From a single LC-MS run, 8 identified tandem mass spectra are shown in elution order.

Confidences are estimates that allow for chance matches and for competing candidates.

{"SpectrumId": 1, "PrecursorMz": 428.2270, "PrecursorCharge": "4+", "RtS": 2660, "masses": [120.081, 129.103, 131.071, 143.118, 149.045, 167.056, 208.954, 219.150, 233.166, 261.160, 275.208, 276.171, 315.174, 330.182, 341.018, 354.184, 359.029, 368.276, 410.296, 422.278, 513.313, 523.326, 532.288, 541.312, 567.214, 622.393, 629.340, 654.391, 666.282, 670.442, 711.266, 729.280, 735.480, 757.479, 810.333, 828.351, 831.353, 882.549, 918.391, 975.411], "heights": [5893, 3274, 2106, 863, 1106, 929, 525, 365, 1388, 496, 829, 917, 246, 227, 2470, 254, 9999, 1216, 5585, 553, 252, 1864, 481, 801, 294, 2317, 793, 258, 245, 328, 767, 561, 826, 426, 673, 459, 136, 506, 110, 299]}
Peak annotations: [(275.208, "y2"), (422.278, "y3"), (523.326, "y4"), (622.393, "y5"), (735.480, "y6"), (882.549, "y7"), (729.280, "b8"), (828.351, "b9"), (975.411, "b10"), (129.103, "y1-H2O"), (567.214, "b6-H2O"), (711.266, "b8-H2O"), (810.333, "b9-H2O"), (120.081, "imm. F")]
First choice: GSDHSTGSVFIVTFKK
Probability: 90%
Mods: none
Monoisotopic mass: 1708.8784 Da
Error: +0.3 ppm
Bond coverage: 7 of 15

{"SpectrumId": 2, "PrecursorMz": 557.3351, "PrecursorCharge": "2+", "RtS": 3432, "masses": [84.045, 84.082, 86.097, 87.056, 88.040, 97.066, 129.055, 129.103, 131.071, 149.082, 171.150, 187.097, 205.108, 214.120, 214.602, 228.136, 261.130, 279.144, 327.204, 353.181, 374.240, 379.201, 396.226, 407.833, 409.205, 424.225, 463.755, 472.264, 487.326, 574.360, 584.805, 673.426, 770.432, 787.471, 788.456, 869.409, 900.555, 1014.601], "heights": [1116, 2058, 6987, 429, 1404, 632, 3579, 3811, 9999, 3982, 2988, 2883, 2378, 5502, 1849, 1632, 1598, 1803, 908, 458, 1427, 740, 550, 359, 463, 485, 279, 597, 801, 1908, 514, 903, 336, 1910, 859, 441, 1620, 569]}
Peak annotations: [(374.240, "y3"), (487.326, "y4"), (574.360, "y5"), (673.426, "y6"), (787.471, "y7"), (900.555, "y8"), (1014.601, "y9"), (214.120, "b2"), (327.204, "b3"), (129.103, "y1-H2O"), (424.225, "b4-NH3"), (84.082, "imm. K-NH3"), (86.097, "imm. L/I"), (87.056, "imm. N")]
First choice: VNLNVSILNK
Probability: 99%
Mods: none
Monoisotopic mass: 1112.6554 Da
Error: +0.3 ppm
Bond coverage: 7 of 9

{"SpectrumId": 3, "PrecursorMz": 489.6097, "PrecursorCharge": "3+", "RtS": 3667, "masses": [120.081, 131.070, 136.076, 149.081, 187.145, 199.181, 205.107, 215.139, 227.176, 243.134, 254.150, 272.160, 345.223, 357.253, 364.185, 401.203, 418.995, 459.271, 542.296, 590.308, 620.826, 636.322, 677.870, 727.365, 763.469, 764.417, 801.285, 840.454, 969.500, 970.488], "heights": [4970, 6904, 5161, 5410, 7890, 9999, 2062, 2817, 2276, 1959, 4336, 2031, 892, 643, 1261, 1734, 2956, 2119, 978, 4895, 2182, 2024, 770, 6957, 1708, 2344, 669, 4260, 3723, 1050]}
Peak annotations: [(345.223, "y3"), (459.271, "y4"), (590.308, "y5"), (727.365, "y6"), (364.185, "y6²⁺"), (840.454, "y7"), (969.500, "y8"), (620.826, "y11²⁺"), (227.176, "b2"), (199.181, "a2"), (254.150, "LGT-H2O internal"), (272.160, "LGT internal"), (401.203, "GTLE internal")]
First choice: ILGTLELHMNGLR
Probability: 99%
Mods: none
Monoisotopic mass: 1465.8075 Da
Error: -0.2 ppm
Bond coverage: 7 of 12

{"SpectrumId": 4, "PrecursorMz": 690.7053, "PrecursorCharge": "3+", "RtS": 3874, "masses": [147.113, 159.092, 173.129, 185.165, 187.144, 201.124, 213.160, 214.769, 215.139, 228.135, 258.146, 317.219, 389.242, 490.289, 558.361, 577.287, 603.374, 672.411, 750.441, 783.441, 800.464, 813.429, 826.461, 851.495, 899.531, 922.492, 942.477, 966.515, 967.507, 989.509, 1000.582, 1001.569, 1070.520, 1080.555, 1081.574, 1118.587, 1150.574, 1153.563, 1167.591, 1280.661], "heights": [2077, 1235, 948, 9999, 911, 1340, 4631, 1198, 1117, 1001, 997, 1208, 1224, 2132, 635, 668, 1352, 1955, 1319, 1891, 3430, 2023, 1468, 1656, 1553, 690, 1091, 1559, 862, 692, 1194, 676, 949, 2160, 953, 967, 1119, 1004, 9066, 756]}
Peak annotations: [(147.113, "y1"), (317.219, "y3"), (558.361, "y5"), (672.411, "y6"), (800.464, "y7"), (899.531, "y8"), (1000.582, "y9"), (813.429, "b7"), (942.477, "b8"), (1070.520, "b9"), (783.441, "y7-NH3"), (1153.563, "b10-H2O"), (577.287, "b10-H2O²⁺"), (159.092, "imm. W")]
First choice: KGVWNLDEQTVQNLQGLK
Probability: 99%
Mods: none
Monoisotopic mass: 2069.0906 Da
Error: +1.7 ppm
Bond coverage: 9 of 17
Probably mixed in: VLSNDTFLTLEK, charge 2, m/z 690.37; its peaks: b2 213.160, y3 389.242, y4 490.289, y5 603.374, y6 750.441, y7 851.495, y8 966.515, y9 1080.555, y10 1167.591

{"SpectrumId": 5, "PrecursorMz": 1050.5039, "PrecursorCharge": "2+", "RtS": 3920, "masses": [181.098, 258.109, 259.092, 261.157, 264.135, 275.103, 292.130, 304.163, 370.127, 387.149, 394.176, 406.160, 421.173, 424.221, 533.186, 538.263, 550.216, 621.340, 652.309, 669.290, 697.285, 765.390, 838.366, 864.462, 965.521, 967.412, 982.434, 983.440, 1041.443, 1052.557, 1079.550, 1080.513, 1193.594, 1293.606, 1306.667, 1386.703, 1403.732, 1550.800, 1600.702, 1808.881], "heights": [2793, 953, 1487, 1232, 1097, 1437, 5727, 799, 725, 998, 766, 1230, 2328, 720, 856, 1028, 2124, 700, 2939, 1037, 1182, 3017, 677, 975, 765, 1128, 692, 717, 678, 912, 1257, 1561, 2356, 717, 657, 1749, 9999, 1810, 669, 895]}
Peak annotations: [(261.157, "y2"), (424.221, "y3"), (538.263, "y4"), (652.309, "y5"), (765.390, "y6"), (864.462, "y7"), (1079.550, "y9"), (1193.594, "y10"), (1306.667, "y11"), (1403.732, "y12"), (1550.800, "y13"), (1808.881, "y15"), (292.130, "b2"), (421.173, "b3"), (550.216, "b4"), (697.285, "b5"), (1386.703, "y12-NH3"), (275.103, "b2-NH3"), (533.186, "b4-NH3"), (264.135, "a2"), (669.290, "a5"), (258.109, "QE internal"), (259.092, "EE internal"), (387.149, "QEE internal"), (406.160, "EEF internal")]
First choice: YQEEFPINNTVINNYNK
Probability: 99%
Mods: none
Monoisotopic mass: 2098.9960 Da
Error: -1.3 ppm
Bond coverage: 13 of 16

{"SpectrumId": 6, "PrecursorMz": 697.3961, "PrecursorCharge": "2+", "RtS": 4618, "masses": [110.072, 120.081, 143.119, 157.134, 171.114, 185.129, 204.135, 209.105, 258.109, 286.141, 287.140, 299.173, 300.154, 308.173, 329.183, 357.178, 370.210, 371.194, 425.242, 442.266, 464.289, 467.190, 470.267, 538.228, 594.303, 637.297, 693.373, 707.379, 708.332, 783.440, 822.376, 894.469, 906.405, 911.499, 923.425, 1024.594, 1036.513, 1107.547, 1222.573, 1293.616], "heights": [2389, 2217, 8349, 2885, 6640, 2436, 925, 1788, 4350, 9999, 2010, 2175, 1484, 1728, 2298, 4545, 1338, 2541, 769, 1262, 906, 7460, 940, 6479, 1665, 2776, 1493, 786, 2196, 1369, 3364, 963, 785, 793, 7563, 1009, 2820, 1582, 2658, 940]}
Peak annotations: [(204.135, "y2"), (464.289, "y4"), (783.440, "y7"), (911.499, "y8"), (1024.594, "y9"), (185.129, "b2"), (299.173, "b3"), (370.210, "b4"), (894.469, "y8-NH3"), (157.134, "a2"), (120.081, "imm. F")]
First choice: ALNALQGYVLFGK
Probability: 99%
Mods: none
Monoisotopic mass: 1392.7765 Da
Error: +0.8 ppm
Bond coverage: 7 of 12

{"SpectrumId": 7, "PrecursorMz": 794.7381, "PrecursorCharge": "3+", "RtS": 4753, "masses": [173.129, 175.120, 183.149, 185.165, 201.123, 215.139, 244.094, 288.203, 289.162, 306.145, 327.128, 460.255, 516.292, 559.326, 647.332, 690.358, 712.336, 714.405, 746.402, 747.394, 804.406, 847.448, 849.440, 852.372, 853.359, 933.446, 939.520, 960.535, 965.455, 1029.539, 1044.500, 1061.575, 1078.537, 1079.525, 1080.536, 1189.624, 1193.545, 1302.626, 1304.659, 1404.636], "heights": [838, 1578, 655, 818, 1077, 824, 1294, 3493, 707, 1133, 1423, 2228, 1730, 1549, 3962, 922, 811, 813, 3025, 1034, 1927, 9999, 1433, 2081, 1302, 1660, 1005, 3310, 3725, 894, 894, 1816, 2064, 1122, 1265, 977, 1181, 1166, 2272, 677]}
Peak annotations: [(175.120, "y1"), (289.162, "y2"), (516.292, "y4"), (647.332, "y5"), (746.402, "y6"), (847.448, "y7"), (960.535, "y8"), (1061.575, "y9"), (1304.659, "y11"), (852.372, "b8"), (965.455, "b9"), (1078.537, "b10"), (173.129, "TV-CO internal"), (201.123, "TV internal"), (215.139, "TI internal"), (244.094, "DQ internal")]
First choice: KYNGSMGNLIDQTITVMNLNR
Probability: 99%
Mods: none
Monoisotopic mass: 2381.1831 Da
Error: +3.9 ppm
Bond coverage: 11 of 20

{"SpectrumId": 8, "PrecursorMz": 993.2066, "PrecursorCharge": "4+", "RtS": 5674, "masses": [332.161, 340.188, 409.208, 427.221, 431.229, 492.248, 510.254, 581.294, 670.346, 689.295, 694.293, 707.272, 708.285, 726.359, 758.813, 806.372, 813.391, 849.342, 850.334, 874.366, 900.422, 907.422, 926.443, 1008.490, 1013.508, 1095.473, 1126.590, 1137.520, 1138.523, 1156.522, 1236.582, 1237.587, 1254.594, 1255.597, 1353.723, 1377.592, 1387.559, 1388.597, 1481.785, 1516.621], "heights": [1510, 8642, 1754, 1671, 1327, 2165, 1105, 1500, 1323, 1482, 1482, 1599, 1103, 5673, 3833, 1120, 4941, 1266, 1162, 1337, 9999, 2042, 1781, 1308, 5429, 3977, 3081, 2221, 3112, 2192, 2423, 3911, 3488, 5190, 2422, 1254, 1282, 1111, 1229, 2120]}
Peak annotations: [(726.359, "y5"), (813.391, "y6"), (900.422, "y7"), (1013.508, "y8"), (1126.590, "y9"), (1353.723, "y12"), (1481.785, "y13"), (1095.473, "b10"), (694.293, "b12²⁺"), (1516.621, "b13"), (758.813, "b13²⁺"), (850.334, "b8-H2O")]
First choice: NATEHGEENLYEEMVSEINNNAQGGLLLSSPYQYR
Probability: 90%
Mods: none
Monoisotopic mass: 3968.8123 Da
Error: -3.8 ppm
Bond coverage: 10 of 34

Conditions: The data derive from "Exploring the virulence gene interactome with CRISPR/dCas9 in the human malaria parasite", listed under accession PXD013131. Taxon: Plasmodium falciparum 3D7. The sample: strain: 3D7. Proteolysis: trypsin. Fragment spectra were generated by HCD and measured on Q Exactive HF-X.